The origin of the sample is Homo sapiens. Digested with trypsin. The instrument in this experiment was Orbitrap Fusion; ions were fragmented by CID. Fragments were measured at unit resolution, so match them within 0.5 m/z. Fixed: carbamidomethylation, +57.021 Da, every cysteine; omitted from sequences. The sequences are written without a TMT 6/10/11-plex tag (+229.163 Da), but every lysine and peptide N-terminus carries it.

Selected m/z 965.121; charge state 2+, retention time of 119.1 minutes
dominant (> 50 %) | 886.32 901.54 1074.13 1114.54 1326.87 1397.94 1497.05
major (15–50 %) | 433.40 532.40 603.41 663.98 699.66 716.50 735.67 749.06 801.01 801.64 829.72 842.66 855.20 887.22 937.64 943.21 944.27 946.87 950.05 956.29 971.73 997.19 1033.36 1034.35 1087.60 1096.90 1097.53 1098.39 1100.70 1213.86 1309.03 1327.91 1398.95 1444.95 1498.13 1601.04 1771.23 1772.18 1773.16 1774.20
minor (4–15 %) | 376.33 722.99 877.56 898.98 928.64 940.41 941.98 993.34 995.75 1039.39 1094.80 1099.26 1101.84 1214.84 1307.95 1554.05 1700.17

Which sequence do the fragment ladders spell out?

The precursor sits at m/z 965.121 with charge 2+, so the neutral mass is 1928.227 Da.

y series from the C-terminal end, starting value H2O + H+ (19.018):
y1 376.33: +357.31 = K(+229.16)
y2 433.40: +57.07 = G
y3 532.40: +99.00 = V
y4 603.41: +71.01 = A
y5 716.50: +113.09 = L/I
y6 829.72: +113.22 = L/I
y8 1087.60: +257.88 = tentatively E + E
y9 1444.95: +357.35 = K(+229.16)
y(n) 1601.04: +156.09 = a gap that may be R, or G + V (this step gives no order)
Last y ion to MH+: 328.19 = V with the terminal +229.16

Series: b; read from: N-terminus; start: a proton (1.007):
b(n) 842.66: +841.65 = an unread stretch
b(n) 971.73: +129.07 = E
b(n) 1100.70: +128.97 = E
b(n) 1213.86: +113.16 = L/I
b(n) 1326.87: +113.01 = L/I
b(n) 1397.94: +71.07 = A
b(n) 1497.05: +99.11 = V
b(n) 1554.05: +57.00 = G
What is left from the last b ion to MH+ less water: 357.17 = K(+229.16)

What the steps support is V<gap 156.09>KEELLAVGK; they leave the rest open. L is written for L/I.

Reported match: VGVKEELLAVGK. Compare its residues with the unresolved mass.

156.09: GV, 156.090 by calculation
Whole peptide: calculated 1928.228 Da, measured 1928.227.

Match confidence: 99%
Annotated peaks:
y1: 376.33
y2: 433.40
y3: 532.40
y4: 603.41
y5: 716.50
y6: 829.72
y8: 1087.60
y9: 1444.95
y9²⁺: 722.99
y11: 1601.04
y11²⁺: 801.01
b4: 842.66
b5: 971.73
b6: 1100.70
b7: 1213.86
b8: 1326.87
b8²⁺: 663.98
b9: 1397.94
b9²⁺: 699.66
b10: 1497.05
b10²⁺: 749.06
b11: 1554.05
p-H2O²⁺: 956.29
b6 M+1: 1101.84
b7 M+1: 1214.84
b8 M+1: 1327.91
b9 M+1: 1398.95
b10 M+1: 1498.13